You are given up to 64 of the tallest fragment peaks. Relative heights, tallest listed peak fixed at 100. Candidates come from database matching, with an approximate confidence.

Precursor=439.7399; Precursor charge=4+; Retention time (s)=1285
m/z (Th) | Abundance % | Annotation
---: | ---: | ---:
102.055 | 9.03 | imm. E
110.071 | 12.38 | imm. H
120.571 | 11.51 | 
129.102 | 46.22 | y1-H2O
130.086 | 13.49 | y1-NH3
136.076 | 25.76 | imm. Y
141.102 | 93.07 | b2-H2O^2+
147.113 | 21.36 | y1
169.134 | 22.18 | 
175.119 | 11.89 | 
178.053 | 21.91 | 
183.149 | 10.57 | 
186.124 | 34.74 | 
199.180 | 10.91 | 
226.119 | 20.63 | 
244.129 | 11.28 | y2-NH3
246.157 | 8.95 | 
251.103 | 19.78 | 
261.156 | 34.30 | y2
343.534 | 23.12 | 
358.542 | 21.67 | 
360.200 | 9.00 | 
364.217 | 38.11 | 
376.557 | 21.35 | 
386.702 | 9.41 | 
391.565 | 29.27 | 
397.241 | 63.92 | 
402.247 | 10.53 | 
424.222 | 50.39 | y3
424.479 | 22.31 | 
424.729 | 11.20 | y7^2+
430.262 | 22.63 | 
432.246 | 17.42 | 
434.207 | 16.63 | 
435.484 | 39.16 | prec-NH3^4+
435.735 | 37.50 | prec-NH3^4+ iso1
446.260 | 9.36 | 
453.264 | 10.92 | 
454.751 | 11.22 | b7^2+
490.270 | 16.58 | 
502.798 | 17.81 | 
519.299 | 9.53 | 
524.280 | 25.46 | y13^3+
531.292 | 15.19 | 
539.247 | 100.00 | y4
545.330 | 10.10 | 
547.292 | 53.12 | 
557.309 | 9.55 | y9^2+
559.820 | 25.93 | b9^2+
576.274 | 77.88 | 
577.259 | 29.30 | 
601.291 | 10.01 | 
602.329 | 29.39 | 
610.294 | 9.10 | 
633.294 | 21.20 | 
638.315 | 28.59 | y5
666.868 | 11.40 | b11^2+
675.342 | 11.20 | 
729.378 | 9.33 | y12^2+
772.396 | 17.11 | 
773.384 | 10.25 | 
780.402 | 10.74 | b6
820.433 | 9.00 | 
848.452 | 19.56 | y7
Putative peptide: K[Carbamidomethyl]LSQEHKPLVDYNK 0.65 or [Carbamidomethyl]-KLSQEHKPLVDYNK 0.25
Protein match: Zinc finger protein sdc-3 (sdc-3, P34706)
Protein's organism: Caenorhabditis elegans

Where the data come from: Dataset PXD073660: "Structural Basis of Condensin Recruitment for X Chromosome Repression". The sample was obtained from Caenorhabditis elegans. The study asks how the C. elegans dosage compensation condensin IDC is recruited to the X chromosomes and identifies SDC-3 as an adaptor binding the DPY-27 elbow. Purified recombinant condensin IDC subcomplexes and SDC-3 fragments were cross-linked with BS3 and analysed by cross-linking mass spectrometry to support cryo-EM structural modelling. Sample conditions: treatment: BS3 cross-linking; dose: 0.5 mM BS3; extract: in-gel trypsin digest of cross-linked bands. The proteins underwent trypsin digestion. Data acquired on Orbitrap Ascend.